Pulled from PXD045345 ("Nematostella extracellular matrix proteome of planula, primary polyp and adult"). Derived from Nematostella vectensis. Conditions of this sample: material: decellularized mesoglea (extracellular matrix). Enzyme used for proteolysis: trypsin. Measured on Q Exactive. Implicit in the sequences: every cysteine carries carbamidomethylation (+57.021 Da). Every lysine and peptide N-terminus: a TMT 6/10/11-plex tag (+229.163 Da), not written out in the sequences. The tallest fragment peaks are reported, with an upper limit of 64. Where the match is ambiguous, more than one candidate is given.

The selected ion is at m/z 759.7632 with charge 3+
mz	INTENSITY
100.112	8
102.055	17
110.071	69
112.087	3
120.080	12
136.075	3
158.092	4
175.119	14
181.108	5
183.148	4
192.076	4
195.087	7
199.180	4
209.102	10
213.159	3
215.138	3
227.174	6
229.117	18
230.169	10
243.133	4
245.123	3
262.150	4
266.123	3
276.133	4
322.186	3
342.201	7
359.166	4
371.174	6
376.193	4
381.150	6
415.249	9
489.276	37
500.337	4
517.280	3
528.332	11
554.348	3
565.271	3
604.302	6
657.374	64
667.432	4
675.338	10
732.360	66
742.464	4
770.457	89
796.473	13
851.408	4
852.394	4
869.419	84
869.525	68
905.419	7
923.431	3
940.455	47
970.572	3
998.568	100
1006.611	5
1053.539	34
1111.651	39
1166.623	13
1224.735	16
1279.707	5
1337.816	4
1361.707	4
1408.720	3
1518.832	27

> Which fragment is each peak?
ion	m/z
b7	998.568
b5	770.457
y8	869.419
Imm-H	110.071
b6	869.525
y7	732.360
b4	657.374
y9	940.455
b8	1111.651
y4	489.276
y10	1053.539
int VE	229.117
Imm-E	102.055
b9	1224.735
y1	175.119
y11	1166.623
b3	528.332
whole tag	230.169
int AH	209.102
y6	675.338
b2	415.249
int EIV	342.201
int HG	195.087
int LL	227.174
int HGAD	381.150
y5	604.302
y12	1279.707
int AH-CO	181.108
y3-NH3	359.166
int IE	243.133
y3	376.193
b10	1337.816
y8-H2O	851.408
int LL-CO	199.180
y8-NH3	852.394
a5	742.464
y2	262.150
y1-NH3	158.092
a3	500.337
int AHG	266.123
y2-NH3	245.123
int IV	213.159
int LAH	322.186
a7	970.572
int IE-CO	215.138
y9-NH3	923.431
Imm-R-NH3	112.087

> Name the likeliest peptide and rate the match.
1. GQIEIVELLLAHGADINSR | 99%

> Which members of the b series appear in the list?
b2, b3, b4, b5, b6, b7, b8, b9 and b10.

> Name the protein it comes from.
MYND-type domain-containing protein (NEMVEDRAFT_v1g196111, A7RER7), residues 52 to 70.